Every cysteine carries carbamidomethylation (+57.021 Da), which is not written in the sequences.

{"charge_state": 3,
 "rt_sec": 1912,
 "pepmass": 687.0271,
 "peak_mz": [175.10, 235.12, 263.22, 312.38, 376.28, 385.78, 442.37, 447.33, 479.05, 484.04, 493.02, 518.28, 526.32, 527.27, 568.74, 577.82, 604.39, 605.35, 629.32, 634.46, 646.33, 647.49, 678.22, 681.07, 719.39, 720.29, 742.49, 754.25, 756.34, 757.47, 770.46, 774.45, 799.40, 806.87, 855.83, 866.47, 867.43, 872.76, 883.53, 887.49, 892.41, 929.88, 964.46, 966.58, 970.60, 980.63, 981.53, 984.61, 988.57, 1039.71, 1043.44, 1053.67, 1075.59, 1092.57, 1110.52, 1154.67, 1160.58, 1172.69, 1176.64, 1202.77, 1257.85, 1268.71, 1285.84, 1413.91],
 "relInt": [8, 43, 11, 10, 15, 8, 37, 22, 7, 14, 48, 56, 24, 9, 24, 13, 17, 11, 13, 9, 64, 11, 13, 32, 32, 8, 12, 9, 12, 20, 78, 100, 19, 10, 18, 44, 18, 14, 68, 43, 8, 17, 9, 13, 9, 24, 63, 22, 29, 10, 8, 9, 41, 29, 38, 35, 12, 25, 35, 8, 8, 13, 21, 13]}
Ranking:
1. SRPNAPFITSTLQQAASNR - almost certain
Modifications: none
Elemental formula: C87H143N29O29
Mass error: -0.6 ppm
Matched intensity: 70%
Backbone bonds with an ion: 13 of 18
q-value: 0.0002
Precursor neutral mass: 2058.059 Da
Fragment ions: y7 = 774.45, b7 = 770.46, b8 = 883.53, y6 = 646.33, y5 = 518.28, b9++ = 493.02, b8-NH3 = 866.47, y8 = 887.49, y10 = 1075.59, b8++ = 442.37, b11-H2O = 1154.67, y11 = 1176.64, p-H2O+++ = 681.07, y9 = 988.57, b11 = 1172.69, b5 = 526.32, y4 = 447.33, b9 = 984.61, b12 = 1285.84, y7-NH3 = 757.47, b8-NH3 13C = 867.43, y3 = 376.28, b9-H2O++ = 484.04, b13 = 1413.91, b11-H2O++ = 577.82, b12-NH3 = 1268.71, y6-NH3 = 629.32, b9-H2O = 966.58, a7 = 742.49, y7-H2O = 756.34, y6 13C = 647.49, b6++ = 312.38, b15++ = 806.87, y9-H2O = 970.60, b5 13C = 527.27, b12-H2O++ = 634.46, y1 = 175.10, b7++ = 385.78, a12 = 1257.85

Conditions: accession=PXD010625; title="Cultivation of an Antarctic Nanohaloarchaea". The sample: run type: fraction series; organism: Candidatus Nanohaloarchaeum antarcticus with Halorubrum lacusprofundi (enrichment co-culture); material: cells (whole cell protein extract); extract: SDS-PAGE gel slice, in-gel trypsin digest; fraction: gel slice 95-175 kDa. Digestion of the proteins employed trypsin. Analysis was carried out on Orbitrap Fusion Lumos. Fragment tolerance: 0.5 m/z.